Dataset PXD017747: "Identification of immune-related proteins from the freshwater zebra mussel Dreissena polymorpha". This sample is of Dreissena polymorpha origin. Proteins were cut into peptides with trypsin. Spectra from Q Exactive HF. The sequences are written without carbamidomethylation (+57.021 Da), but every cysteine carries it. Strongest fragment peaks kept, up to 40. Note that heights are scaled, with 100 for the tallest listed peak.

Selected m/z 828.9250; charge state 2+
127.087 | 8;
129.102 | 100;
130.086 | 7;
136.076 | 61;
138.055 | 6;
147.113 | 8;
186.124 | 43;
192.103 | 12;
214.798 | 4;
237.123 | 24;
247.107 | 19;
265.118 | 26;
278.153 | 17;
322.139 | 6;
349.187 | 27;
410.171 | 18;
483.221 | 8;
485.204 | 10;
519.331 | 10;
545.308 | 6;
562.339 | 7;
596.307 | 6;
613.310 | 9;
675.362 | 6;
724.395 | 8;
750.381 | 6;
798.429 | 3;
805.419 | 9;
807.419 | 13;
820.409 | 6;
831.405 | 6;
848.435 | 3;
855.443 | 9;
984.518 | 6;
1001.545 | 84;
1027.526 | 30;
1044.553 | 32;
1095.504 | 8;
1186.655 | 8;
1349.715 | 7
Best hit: YTYGKPVNGDLK[Carbamyl]MK
Conf.: 80%
Alternatives: other - 20%
Neutral mass: 1655.835 Da
Fragment assignments:
129.102 → y1-H2O
136.076 → imm. Y
186.124 → int. GK
1044.553 → y9
1027.526 → y9-NH3
349.187 → int. YGK
265.118 → b2
237.123 → a2
247.107 → b2-H2O
410.171 → b3-H2O
278.153 → y2
485.204 → b4
613.310 → b5
483.221 → int. PVNGD
147.113 → y1
1095.504 → b10
562.339 → y4
130.086 → y1-NH3
820.409 → prec-NH3++
596.307 → int. PVNGDL
831.405 → y7-NH3
322.139 → int. TYG
545.308 → y4-NH3
848.435 → y7